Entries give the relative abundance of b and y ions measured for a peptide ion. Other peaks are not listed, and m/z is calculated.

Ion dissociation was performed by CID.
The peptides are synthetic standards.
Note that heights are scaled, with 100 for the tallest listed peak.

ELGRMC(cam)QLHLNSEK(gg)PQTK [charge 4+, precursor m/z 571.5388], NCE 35
237.140 13 y4++
243.134 4 b2
248.160 4 y2
349.181 2 y8+++
358.208 19 y5++
374.167 1 b6++
376.219 2 y3
413.543 3 b10+++
422.730 2 y6++
432.562 2 y10+++
438.197 5 b7++
456.257 3 b4
466.246 4 y7++
470.256 2 y11+++
473.272 91 y4
480.568 1 b12+++
494.739 2 b8++
512.943 4 y12+++
523.267 4 y8++
563.268 100 b9++
579.809 7 y9++
587.297 2 b5
604.294 16 b14+++
609.966 1 y14+++
619.810 2 b10++
636.645 2 b15+++
648.339 9 y10++
662.000 3 y15+++
676.832 4 b11++
679.332 4 b16+++
681.007 27 y16+++
704.881 2 y11++
713.014 8 b17+++
715.410 14 y5
718.702 7 y17+++
720.348 3 b12++
747.328 2 b6
768.910 3 y12++
784.869 37 b13++
844.452 1 y6
905.938 3 b14++
954.464 2 b15++

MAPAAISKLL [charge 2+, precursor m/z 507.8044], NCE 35
203.085 3 b2
245.186 5 y2
371.175 2 b4
373.281 3 y3
385.715 8 b8++
406.766 100 y8++
442.212 18 b5
460.313 5 y4
555.296 7 b6
573.397 6 y5
642.328 3 b7
644.434 5 y6
715.471 2 y7
770.423 14 b8
812.524 12 y8
883.507 20 b9

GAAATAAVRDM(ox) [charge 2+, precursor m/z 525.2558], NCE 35
166.053 2 y1
200.103 9 b3
271.140 13 b4
281.080 28 y2
304.147 2 y5++
339.666 1 y6++
372.188 29 b5
385.219 6 b9++
390.189 5 y7++
425.708 52 y8++
437.181 97 y3
442.733 14 b10++
443.225 42 b6
461.227 23 y9++
514.262 38 b7
536.250 77 y4
607.287 100 y5
613.330 67 b8
678.324 85 y6
769.432 55 b9
779.372 57 y7
850.409 13 y8
884.458 16 b10
921.446 6 y9

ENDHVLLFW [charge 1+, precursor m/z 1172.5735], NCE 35
496.179 3 b4
578.334 2 y4
595.247 14 b5
708.331 20 b6
814.461 4 y6
821.415 57 b7
929.488 2 y7
968.484 100 b8
1043.531 1 y8

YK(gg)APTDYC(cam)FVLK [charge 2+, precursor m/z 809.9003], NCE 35
260.197 2 y2
359.265 1 y3
406.208 35 b2
477.246 54 b3
506.334 2 y4
607.300 1 y10++
666.364 5 y5
675.346 2 b5
680.306 2 b10++
728.369 7 y11++
790.373 7 b6
829.428 14 y6
944.455 4 y7
953.436 2 b7
1045.502 2 y8
1113.467 1 b8
1142.555 100 y9
1213.592 88 y10
1260.535 2 b9
1359.604 5 b10
1472.688 3 b11

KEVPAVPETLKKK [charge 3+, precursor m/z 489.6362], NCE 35
147.113 2 y1
227.637 5 b4++
258.145 2 b2
275.208 4 y2
309.221 5 y5++
357.213 11 b3
361.216 1 b7++
403.303 2 y3
422.269 100 y7++
454.266 8 b4
471.803 5 y8++
507.321 16 y9++
516.387 4 y4
525.303 35 b5
532.803 1 b10++
555.848 81 y10++
596.850 15 b11++
605.382 36 y11++
617.434 10 y5
624.372 70 b6
660.898 39 b12++
669.903 100 y12++
721.424 1 b7
746.477 6 y6
843.530 40 y7
850.467 4 b8
1064.599 1 b10
1110.688 1 y10
1192.694 1 b11

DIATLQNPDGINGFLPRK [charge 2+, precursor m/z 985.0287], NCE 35
300.155 1 b3
400.267 19 y3
401.203 11 b4
513.351 11 y4
514.287 7 b5
607.338 4 y11++
642.346 5 b6
660.419 3 y5
664.359 3 y12++
717.441 14 y6
728.389 7 y13++
756.389 16 b7
784.931 8 y14++
831.484 31 y7
835.455 27 y15++
853.441 6 b8
870.973 29 y16++
911.976 9 b17++
927.515 47 y17++
944.568 9 y8
968.468 16 b9
1001.589 86 y9
1025.490 2 b10
1116.616 8 y10
1138.574 8 b11
1213.669 100 y11
1252.617 3 b12
1309.638 6 b13
1327.712 52 y12
1455.770 22 y13
1456.707 16 b14
1568.854 6 y14
1569.791 10 b15
1669.902 2 y15
1822.945 2 b17

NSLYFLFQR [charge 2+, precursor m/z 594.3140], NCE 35
175.119 3 y1
202.082 8 b2
303.178 12 y2
315.166 48 b3
437.235 2 y6++
450.246 47 y3
478.230 30 b4
493.777 7 y7++
537.293 8 y8++
563.330 31 y4
625.298 9 b5
710.398 80 y5
738.382 19 b6
873.462 100 y6
885.451 6 b7
986.546 27 y7
1013.509 9 b8